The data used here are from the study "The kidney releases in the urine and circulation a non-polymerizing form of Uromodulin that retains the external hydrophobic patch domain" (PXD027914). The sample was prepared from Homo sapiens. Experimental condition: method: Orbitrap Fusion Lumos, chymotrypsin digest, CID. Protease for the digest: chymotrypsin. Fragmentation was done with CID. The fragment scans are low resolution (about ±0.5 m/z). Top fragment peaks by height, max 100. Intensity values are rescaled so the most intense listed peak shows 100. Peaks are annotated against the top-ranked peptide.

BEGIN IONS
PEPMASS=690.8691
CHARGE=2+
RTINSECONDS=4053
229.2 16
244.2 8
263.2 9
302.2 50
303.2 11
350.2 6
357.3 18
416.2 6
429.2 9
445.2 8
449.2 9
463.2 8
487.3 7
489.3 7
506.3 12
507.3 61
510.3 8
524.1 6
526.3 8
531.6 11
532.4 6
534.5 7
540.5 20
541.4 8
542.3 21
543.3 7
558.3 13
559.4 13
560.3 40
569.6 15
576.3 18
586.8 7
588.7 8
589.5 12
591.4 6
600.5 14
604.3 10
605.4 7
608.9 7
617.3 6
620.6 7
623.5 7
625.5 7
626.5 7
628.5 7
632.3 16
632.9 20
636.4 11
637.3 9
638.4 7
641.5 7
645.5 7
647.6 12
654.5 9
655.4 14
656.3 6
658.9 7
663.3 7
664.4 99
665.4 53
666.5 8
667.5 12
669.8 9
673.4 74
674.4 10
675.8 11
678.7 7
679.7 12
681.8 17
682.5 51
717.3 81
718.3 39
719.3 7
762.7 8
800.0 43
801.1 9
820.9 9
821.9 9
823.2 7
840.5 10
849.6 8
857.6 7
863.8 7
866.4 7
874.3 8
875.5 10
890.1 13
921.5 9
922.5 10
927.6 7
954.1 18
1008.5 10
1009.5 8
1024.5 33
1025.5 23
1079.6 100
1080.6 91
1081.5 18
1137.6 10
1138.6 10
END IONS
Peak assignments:
m/z 302.2: y3 +PSV
m/z 717.3: y7
m/z 1024.5: y10 +PPL
m/z 1137.6: y11 +L
m/z 647.6: y12++ +R
m/z 244.2: b2 +SR
m/z 357.3: b3 +L
m/z 664.4: b6 +PPL
m/z 921.5: b8 +PC[+57.0215]
m/z 1008.5: b9 +S
m/z 1079.6: b10 +A
m/z 534.5: b5-NH3
m/z 636.4: a6
m/z 681.8: parent-H2O++
m/z 665.4: b6 isotope
m/z 718.3: y7 isotope
m/z 1025.5: y10 isotope
Matches:
  SRLPPLPC[+57.0215]SAPSV (confidence 0.99)
Mods: carbamidomethylation on C8
Calculated mass: 1379.7231 Da
Error: +0.4 ppm
Cleavages seen: 7 of 12
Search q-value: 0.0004
From protein: Immunoglobulin superfamily containing leucine-rich repeat protein (ISLR, O14498)
Location: 222-234
Taxon: Homo sapiens
Precursor neutral mass: 1379.724 Da
Peptide ends: one end was not made by the enzyme
Order not fixed by the main ion series: P4-L6, P7-C8, P11-V13